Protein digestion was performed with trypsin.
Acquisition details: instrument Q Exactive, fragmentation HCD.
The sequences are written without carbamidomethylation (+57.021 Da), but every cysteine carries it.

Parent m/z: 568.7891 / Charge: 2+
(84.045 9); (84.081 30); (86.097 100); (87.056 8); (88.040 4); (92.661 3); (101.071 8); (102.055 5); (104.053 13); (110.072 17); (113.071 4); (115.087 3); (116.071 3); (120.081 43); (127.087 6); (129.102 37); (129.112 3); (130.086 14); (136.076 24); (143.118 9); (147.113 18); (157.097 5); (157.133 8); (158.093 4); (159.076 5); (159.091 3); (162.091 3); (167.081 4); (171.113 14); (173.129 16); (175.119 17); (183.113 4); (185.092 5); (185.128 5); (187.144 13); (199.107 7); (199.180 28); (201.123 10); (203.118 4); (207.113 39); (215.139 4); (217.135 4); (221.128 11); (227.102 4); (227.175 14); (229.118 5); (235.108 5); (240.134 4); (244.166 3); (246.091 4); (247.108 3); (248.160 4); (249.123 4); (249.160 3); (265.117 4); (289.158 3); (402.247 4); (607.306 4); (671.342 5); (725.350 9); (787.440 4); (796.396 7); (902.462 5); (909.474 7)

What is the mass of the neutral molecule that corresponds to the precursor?
1135.564 Da. Working: subtract the proton mass 1.00728 from the m/z, then multiply by 2.

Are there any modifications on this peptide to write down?
None to report.

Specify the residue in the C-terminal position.
That is arginine (R).

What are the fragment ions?
y1 175.119, y2 289.158, y3 402.247, y7 787.440, y8 902.462, b2 235.108, y1-NH3 158.093, a2 207.113, L/I immonium 86.097, N immonium 87.056, D immonium 88.040, F immonium 120.081, R immonium 129.112

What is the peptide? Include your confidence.
SFDGNTLLNR - firm, 99%